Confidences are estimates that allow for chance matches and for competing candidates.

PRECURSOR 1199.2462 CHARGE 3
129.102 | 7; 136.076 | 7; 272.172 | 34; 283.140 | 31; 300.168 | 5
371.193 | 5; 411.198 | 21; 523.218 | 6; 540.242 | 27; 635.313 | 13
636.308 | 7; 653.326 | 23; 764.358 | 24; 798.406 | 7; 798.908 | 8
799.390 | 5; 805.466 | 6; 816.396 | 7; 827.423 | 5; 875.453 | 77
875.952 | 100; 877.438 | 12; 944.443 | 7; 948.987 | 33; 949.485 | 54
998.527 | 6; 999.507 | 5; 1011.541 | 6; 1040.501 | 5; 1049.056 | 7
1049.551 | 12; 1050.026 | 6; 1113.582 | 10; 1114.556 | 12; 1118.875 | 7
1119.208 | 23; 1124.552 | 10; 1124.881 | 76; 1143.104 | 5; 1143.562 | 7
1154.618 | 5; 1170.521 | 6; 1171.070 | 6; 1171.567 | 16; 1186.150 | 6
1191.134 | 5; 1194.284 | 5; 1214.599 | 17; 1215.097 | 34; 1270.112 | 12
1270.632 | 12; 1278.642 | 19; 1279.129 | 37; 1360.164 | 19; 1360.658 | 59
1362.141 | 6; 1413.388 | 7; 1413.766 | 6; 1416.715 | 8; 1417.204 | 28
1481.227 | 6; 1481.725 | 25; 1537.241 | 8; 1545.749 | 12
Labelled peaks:
mz,ion
272.17,y2+
798.41,y13++
875.45,y15++
948.99,y16++
998.53,y17++
1049.06,y18++
1113.58,y19++
1171.07,y20++
1214.60,y21++
1278.64,y22++
1360.16,y23++
1416.72,y24++
1481.23,y25++
1124.55,y29+++
635.31,b6+
764.36,b7+
877.44,b8+
1040.50,b9+
799.39,y7-H2O+
1481.73,y12-NH3+
1270.11,y22-NH3++
283.14,int PGQ
371.19,int QEL
411.20,int PGQQ
540.24,int PGQQE
653.33,int PGQQEL
136.08,imm Y
798.91,y13++ iso1
875.95,y15++ iso1
949.49,y16++ iso1
1049.55,y18++ iso1
1215.10,y21++ iso1
1360.66,y23++ iso1
Proposed sequence: (pyro)-QLPGQQELYQSDETVFPGPPRWLESTEVEPR (0.90)
Modified residues: cyclisation to pyroglutamate on the N-terminus
Molecular formula: C161H239N41O53
Explained intensity: 67%
Backbone bonds with an ion: 14 of 30
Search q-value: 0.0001
From protein: Non-specific serine/threonine protein kinase (Amuc_1769, B2UMN1)
Organism: Akkermansia muciniphila
Precursor neutral mass: 3594.717 Da

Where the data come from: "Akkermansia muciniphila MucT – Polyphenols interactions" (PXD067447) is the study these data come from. Species sampled: Akkermansia muciniphila ATCC BAA-835. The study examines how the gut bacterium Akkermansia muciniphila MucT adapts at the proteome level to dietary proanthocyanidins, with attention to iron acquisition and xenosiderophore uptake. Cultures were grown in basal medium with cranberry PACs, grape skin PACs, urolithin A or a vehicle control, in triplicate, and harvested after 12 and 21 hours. Experimental condition: strain: MucT (ATCC BAA-835); material: cells; medium: basal medium; treatment: vehicle control; time: 12 h. Cleaved with trypsin. Fragmentation was carried out by HCD, with Orbitrap Exploris 480 as the instrument.